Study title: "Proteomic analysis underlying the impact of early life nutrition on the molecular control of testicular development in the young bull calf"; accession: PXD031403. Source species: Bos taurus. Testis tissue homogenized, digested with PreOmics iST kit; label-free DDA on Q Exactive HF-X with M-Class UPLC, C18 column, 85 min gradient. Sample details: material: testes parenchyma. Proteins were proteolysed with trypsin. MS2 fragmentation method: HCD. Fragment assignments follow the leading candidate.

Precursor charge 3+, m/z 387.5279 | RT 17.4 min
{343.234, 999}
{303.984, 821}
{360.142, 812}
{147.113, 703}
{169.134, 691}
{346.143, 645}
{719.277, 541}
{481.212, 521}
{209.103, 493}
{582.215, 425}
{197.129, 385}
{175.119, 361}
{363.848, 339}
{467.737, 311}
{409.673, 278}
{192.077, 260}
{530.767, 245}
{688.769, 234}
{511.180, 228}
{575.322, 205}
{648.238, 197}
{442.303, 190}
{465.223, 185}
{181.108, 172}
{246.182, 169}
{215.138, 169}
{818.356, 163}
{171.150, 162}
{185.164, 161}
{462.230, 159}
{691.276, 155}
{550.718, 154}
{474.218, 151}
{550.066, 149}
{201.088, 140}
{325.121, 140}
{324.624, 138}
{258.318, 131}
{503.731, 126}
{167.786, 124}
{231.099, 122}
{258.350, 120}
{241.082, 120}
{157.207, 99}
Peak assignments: 147.113 = y1 +K; 246.182 = y2 +V; 343.234 = y3 +P; 442.303 = y4 +V; 363.848 = y9+++; 209.103 = b2 +AH; 582.215 = b5 +EED; 719.277 = b6 +H; 360.142 = b6++; 409.673 = b7++ +V; 467.737 = y8-H2O++; 181.108 = a2; 691.276 = a6; 169.134 = internal-VP-CO; 197.129 = internal-VP; 511.180 = internal-HEED
Sequence: AHEEDHVPVK (confidence 0.99)
Chemical formula: C50H77N15O17
Precursor error: -0.3 ppm
Protein match: Tudor domain-containing protein 1 (TDRD1, A0AAA9TG49)
Location: 344-353
Residues whose order the peaks leave open: E3-D5